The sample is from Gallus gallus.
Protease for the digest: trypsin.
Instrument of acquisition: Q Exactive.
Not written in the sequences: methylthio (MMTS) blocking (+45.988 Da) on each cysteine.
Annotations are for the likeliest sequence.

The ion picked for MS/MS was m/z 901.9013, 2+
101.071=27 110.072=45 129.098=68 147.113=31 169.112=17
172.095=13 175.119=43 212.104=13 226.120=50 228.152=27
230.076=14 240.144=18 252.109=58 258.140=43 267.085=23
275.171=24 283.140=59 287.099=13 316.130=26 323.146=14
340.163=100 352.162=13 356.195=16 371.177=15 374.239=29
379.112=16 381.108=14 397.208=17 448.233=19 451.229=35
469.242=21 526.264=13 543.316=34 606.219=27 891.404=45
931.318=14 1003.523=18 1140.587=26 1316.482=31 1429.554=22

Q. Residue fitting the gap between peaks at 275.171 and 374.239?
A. The interval measures 99.068 and matches valine (V), residue mass 99.068.

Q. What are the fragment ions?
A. 147.113 y1 +K, 275.171 y2 +Q, 374.239 y3 +V, 1003.523 y9, 1140.587 y10 +H, 230.076 b2 +ND, 287.099 b3 +G, 931.318 b8, 1316.482 b12, 1429.554 b13 +I, 258.140 y2-NH3, 101.071 imm Q, 110.072 imm H

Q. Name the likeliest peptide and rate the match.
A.
- NDGNCIHMVDNGIVQK: firm, 99%

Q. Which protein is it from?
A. Rap1 GTPase-GDP dissociation stimulator 1 (RAP1GDS1, A0A8V0XPC2), residues 343 to 358.

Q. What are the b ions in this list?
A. b2, b3, b8, b12 and b13.

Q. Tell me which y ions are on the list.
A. y1, y2, y3, y9 and y10.

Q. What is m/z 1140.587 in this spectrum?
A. The peak at m/z 1140.587 belongs to y10, i.e. the last 10 residues (HMVDNGIVQK), charge 1+.